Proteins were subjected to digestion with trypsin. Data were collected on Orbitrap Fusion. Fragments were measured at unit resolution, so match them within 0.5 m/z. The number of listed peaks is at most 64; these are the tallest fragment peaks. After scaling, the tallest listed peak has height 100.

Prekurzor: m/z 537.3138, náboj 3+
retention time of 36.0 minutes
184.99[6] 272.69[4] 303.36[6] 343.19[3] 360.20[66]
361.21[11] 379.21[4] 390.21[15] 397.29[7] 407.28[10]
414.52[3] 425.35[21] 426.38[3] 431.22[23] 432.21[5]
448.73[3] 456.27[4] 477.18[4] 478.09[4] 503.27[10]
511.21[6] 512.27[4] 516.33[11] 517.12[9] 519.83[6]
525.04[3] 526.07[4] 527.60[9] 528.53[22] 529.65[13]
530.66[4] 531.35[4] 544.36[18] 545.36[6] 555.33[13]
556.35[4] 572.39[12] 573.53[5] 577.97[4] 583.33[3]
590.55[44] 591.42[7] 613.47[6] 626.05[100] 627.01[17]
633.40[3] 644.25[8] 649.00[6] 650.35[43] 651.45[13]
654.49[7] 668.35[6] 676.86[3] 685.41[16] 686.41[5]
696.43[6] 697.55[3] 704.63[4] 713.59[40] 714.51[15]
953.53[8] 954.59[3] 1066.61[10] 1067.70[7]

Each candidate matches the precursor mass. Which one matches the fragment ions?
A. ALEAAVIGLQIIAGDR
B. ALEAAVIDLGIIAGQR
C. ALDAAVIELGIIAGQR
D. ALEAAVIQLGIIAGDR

Pick B, ALEAAVIDLGIIAGQR. A count of matched b and y ions gives 11 for A, 18 for B, 12 for C and 12 for D.

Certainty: 99%
Annotated peaks:
ion	m/z
y5++	272.69
y3-NH3	343.19
y3	360.20
y3 isotope	361.21
y4	431.22
y4 isotope	432.21
b9++	448.73
b5	456.27
y10++	528.53
y5	544.36
y5 isotope	545.36
b6	555.33
b6 isotope	556.35
y11++	577.97
b12++	590.55
y12++	613.47
b13++	626.05
y13++	649.00
b7-H2O	650.35
b7-H2O isotope	651.45
b14++	654.49
b7	668.35
y7-H2O	696.43
y7-H2O isotope	697.55
y14++	713.59
b10	953.53
b10 isotope	954.59
b11	1066.61
b11 isotope	1067.70